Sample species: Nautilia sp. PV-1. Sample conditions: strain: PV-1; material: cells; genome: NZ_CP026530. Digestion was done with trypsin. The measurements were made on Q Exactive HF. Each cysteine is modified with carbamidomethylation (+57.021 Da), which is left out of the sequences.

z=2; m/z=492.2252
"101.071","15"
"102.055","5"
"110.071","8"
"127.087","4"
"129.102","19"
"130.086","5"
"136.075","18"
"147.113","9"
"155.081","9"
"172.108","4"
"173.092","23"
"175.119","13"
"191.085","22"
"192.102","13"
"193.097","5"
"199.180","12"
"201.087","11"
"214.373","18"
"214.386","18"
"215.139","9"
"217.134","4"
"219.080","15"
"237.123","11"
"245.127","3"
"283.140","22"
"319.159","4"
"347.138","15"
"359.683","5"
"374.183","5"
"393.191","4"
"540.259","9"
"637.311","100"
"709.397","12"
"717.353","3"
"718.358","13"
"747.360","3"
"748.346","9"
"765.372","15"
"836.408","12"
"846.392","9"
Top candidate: M[Oxidation]AQPFSMR
Assignment confidence: 99%
Modified residues: oxidation on M1; Calculated monoisotopic mass: 982.4365 Da; Matched intensity: 55%; Backbone bonds with an ion: 6 of 7; Protein: DNA gyrase subunit A (gyrA, B9L8W8); Precursor neutral mass: 982.436 Da; Residues the ladder does not order: S6-M7
Identified fragments: 175.119 y1, 393.191 y3, 540.259 y4, 637.311 y5, 319.159 y5²⁺, 765.372 y6, 836.408 y7, 219.080 b2, 347.138 b3, 747.360 y6-H2O, 748.346 y6-NH3, 374.183 y6-H2O²⁺, 155.081 b2-CH4SO, 283.140 b3-CH4SO, 191.085 a2, 217.134 int PF-CO, 245.127 int PF, 101.071 imm. Q